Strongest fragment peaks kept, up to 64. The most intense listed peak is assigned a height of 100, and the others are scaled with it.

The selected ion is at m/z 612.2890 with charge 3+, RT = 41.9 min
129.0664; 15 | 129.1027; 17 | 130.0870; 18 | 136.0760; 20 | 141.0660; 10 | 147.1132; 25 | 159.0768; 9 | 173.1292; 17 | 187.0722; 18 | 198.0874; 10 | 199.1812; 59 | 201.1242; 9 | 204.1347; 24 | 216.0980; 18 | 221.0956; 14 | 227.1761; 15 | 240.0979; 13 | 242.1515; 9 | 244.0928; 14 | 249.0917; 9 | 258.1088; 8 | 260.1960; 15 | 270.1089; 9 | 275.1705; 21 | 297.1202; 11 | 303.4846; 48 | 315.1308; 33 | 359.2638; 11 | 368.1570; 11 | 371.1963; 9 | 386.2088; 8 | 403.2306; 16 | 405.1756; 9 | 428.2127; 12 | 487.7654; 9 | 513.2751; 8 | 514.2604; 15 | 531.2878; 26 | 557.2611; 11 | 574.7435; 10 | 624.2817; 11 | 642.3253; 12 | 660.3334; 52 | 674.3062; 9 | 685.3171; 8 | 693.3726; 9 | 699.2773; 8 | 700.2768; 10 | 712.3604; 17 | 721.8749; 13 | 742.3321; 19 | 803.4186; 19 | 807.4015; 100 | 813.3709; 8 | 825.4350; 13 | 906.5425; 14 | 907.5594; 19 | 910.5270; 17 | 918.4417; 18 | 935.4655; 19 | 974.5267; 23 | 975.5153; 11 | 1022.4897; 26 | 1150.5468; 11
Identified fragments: {"int. GA": 129.07, "y1-H2O": 129.10, "y1-NH3": 130.09, "y1": 147.11, "a2": 159.08, "b2": 187.07, "int. SQ-H2O": 198.09, "y2": 204.13, "int. SQ": 216.10, "int. EQ-H2O": 240.10, "int. QL": 242.15, "int. DQ": 244.09, "int. EQ": 258.11, "y3": 275.17, "b3-H2O": 297.12, "b3": 315.13, "int. QLE": 371.20, "y4-NH3": 386.21, "y4": 403.23, "int. QFE": 405.18, "b4": 428.21, "y5-NH3": 514.26, "y5": 531.29, "b5": 557.26, "y6-H2O": 642.33, "y6": 660.33, "b6": 685.32, "b7": 742.33, "y7": 807.40, "b8": 813.37, "y8-NH3": 918.44, "y8": 935.47, "y9": 1022.49, "y11": 1150.55}
Rank 1: ADQLEQGASQFEQQAGK (very strong)
Chemical formula: C76H119N23O30
Calculated mass: 1833.8493 Da
Cleavages seen: 15 of 16
From protein: Synaptobrevin (Syb, P18489)
Residues: 83-99
Neutral mass: 1833.845 Da
Residues the ladder does not order: A1-D2

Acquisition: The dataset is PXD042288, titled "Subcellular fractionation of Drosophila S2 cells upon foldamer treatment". Source organism: Drosophila melanogaster. The sample: material: cultured cells; medium: Schneider's Drosophila medium; time: 48 h. The proteins underwent trypsin digestion. MS instrument: Q Exactive HF | fragmentation: HCD.